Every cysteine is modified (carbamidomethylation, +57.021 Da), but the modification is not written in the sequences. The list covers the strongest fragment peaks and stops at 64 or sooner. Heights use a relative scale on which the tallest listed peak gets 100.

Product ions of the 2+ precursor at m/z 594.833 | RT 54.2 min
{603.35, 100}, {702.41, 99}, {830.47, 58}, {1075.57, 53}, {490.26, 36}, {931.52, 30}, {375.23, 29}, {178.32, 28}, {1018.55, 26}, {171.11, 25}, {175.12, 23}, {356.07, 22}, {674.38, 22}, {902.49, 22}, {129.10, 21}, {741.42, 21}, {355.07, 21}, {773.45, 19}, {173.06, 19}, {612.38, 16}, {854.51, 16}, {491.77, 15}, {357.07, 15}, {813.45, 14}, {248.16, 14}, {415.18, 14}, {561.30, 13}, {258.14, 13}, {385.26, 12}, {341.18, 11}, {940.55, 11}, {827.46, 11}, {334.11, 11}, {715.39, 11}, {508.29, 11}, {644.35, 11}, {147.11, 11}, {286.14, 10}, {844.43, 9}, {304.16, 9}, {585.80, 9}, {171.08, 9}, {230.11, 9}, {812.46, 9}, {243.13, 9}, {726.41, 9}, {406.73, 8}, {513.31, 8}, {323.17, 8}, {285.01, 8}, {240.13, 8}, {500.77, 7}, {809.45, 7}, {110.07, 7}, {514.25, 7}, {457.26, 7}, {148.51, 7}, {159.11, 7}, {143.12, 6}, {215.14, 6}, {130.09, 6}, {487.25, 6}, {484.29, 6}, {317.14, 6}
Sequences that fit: {"LGSTQVLDTVR": 0.99}
Modifications: none
Formula: C50H89N15O18
Intensity explained: 53%
Bond coverage: 9 of 10
Observed mass: 1187.651 Da
Order not shown by the fragments: T9-V10
Fragment matches:
{603.35, 100} <y5+>, {702.41, 99} <y6+>, {830.47, 58} <y7+>, {1075.57, 53} <y10+>, {490.26, 36} <y4+>, {931.52, 30} <y8+>, {375.23, 29} <y3+>, {178.32, 28} <?>, {1018.55, 26} <y9+>, {171.11, 25} <b2+>, {175.12, 23} <y1+>, {356.07, 22} <?>, {674.38, 22} <?>, {902.49, 22} <?>, {129.10, 21} <?>, {741.42, 21} <?>, {355.07, 21} <?>, {773.45, 19} <?>, {173.06, 19} <?>, {612.38, 16} <?>, {854.51, 16} <?>, {491.77, 15} <?>, {357.07, 15} <?>, {813.45, 14} <y7-NH3+>, {248.16, 14} <?>, {415.18, 14} <?>, {561.30, 13} <?>, {258.14, 13} <b3+>, {385.26, 12} <?>, {341.18, 11} <b4-H2O+>, {940.55, 11} <?>, {827.46, 11} <?>, {334.11, 11} <?>, {715.39, 11} <?>, {508.29, 11} <?>, {644.35, 11} <?>, {147.11, 11} <?>, {286.14, 10} <?>, {844.43, 9} <?>, {304.16, 9} <?>, {585.80, 9} <?>, {171.08, 9} <?>, {230.11, 9} <internal TQ>, {812.46, 9} <y7-H2O+>, {243.13, 9} <?>, {726.41, 9} <?>, {406.73, 8} <y7-H2O++>, {513.31, 8} <?>, {323.17, 8} <?>, {285.01, 8} <?>, {240.13, 8} <b3-H2O+>, {500.77, 7} <y9-H2O++>, {809.45, 7} <?>, {110.07, 7} <?>, {514.25, 7} <?>, {457.26, 7} <y8-H2O++>, {148.51, 7} <?>, {159.11, 7} <?>, {143.12, 6} <a2+>, {215.14, 6} <?>, {130.09, 6} <?>, {487.25, 6} <b5+>, {484.29, 6} <?>, {317.14, 6} <internal STQ>

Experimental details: Sample conditions: organism: Homo sapiens; method: Orbitrap Fusion Lumos, trypsin digest, EThcD. Peptides were produced with trypsin as the protease. Note that fragmentation was by HCD.